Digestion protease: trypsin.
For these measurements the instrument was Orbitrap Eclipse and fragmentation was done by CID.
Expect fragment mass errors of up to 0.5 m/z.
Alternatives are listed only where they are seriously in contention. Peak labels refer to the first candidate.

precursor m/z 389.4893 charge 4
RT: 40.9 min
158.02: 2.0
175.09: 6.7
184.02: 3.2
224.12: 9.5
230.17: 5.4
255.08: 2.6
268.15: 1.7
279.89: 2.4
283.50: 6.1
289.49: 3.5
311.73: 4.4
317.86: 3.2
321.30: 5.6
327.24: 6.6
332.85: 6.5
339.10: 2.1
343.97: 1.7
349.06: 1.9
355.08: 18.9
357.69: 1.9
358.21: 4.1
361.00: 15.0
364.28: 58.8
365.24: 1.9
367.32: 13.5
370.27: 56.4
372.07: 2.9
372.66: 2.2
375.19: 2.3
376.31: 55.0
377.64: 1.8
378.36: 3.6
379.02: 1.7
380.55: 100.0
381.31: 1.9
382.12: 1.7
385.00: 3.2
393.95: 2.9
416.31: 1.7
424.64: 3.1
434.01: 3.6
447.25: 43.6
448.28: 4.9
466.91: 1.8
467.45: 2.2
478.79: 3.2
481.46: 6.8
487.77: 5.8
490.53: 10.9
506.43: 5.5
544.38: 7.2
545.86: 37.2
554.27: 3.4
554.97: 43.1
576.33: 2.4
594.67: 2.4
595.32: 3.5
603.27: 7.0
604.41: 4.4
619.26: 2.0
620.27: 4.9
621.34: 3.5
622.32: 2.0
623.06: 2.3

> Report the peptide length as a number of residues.
Length: 9 residues.

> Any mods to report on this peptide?
Yes, report a TMT 6/10/11-plex tag on the N-terminus and a TMT 6/10/11-plex tag on K9.

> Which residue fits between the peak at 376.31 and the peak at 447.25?
For a gap of 70.94, the match is alanine (A), with residue mass 71.04.

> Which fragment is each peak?
mz,ion
224.12,y(2)++
367.32,b(1)
370.27,b(7)+++
376.31,y(1)
447.25,y(2)
448.28,y(2) M+1
490.53,b(6)++
545.86,b(7)-H2O++
554.97,b(7)++
576.33,y(3)

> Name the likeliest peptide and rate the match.
(tmt)-HTLRELEAK(tmt) (firm, 98%)